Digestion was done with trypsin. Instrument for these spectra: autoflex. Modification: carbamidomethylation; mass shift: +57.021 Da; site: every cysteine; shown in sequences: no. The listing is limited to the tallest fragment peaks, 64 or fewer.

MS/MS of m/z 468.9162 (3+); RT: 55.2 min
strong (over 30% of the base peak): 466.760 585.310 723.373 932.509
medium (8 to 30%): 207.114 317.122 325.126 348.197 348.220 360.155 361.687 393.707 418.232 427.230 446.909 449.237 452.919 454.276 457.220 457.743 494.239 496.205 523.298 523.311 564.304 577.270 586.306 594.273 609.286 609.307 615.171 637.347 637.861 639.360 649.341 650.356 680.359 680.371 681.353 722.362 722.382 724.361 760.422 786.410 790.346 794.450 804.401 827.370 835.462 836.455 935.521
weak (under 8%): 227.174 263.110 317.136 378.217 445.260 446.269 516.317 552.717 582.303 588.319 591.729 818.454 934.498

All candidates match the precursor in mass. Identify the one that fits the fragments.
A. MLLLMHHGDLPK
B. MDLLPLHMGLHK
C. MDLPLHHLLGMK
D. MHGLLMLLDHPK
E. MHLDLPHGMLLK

Candidate B. b and y ions that find a matching peak: 1 for A, 11 for B, 7 for C, 2 for D and 1 for E.

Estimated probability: 99%
Interpreted peaks: y8 932.509 | y8++ 466.760 | y5 585.310 | y9++ 523.298 | y11++ 637.347 | y4 454.276 | y6++ 361.687 | int PLHMGL 649.341 | y6 722.382 | y7++ 418.232 | b3 360.155 | y7 835.462